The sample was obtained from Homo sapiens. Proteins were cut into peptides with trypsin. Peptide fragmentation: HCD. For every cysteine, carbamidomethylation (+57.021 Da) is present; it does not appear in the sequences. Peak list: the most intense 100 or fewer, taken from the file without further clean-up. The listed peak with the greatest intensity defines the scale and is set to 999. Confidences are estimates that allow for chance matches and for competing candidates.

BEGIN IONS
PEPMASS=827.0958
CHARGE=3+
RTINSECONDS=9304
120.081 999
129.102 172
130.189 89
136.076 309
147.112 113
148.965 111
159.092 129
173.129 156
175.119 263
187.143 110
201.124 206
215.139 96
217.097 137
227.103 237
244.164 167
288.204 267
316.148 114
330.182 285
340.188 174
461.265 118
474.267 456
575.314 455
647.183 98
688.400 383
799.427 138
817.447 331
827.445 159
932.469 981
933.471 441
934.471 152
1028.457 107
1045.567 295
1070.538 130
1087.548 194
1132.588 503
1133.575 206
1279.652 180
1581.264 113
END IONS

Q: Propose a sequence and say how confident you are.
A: {"FSILQQGSPELFSIDELTGEIR": "99%"}

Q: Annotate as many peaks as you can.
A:
m/z 120.08: imm F
m/z 932.47: y8
m/z 1132.59: y10
m/z 474.27: y4
m/z 575.31: y5
m/z 933.47: y8 M+1
m/z 688.40: y6
m/z 817.45: y7
m/z 1045.57: y9
m/z 330.18: b3-H2O
m/z 288.20: y2
m/z 175.12: y1
m/z 227.10: PE internal
m/z 201.12: SI internal
m/z 1087.55: b10
m/z 1279.65: y11
m/z 340.19: PEL internal
m/z 173.13: SI-CO internal
m/z 934.47: y8 M+2
m/z 799.43: y7-H2O
m/z 217.10: b2-H2O
m/z 187.14: LT-CO internal
m/z 215.14: LT internal

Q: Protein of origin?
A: Cadherin-15 (CDH15, P55291), residues 191 to 212.

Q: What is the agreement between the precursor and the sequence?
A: The theoretical value, m/z 827.0953, yields a relative error of +0.5 ppm.

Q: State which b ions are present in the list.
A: b10.